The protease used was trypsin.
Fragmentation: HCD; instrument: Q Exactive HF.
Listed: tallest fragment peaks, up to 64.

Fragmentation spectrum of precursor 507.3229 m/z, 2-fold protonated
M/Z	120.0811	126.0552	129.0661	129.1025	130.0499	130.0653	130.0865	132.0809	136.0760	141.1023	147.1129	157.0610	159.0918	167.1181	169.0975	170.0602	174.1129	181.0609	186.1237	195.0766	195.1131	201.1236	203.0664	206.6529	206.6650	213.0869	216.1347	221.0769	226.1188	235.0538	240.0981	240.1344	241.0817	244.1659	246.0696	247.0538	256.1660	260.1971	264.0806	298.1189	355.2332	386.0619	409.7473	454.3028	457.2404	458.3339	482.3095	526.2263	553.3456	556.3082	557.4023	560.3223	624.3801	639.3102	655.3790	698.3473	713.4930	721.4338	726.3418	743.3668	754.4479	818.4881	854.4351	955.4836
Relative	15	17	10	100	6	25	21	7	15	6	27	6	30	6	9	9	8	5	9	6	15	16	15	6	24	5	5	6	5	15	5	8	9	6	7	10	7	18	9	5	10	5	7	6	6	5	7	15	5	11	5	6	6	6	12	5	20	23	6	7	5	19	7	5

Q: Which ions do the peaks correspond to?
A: y1 +K 147.1129 | y2 +I 260.1971 | y4 +VV 458.3339 | y5 +V 557.4023 | y7 +GV 713.4930 | b5 457.2404 | b6 +V 556.3082 | b7 +V 655.3790 | b8 +V 754.4479 | y1-H2O 129.1025 | y1-NH3 130.0865

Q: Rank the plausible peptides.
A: DGKGVVVVIK (0.99)

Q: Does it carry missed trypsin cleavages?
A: 1, namely after K3.

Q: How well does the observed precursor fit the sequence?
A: Computed m/z 507.3213, giving +3.1 ppm error.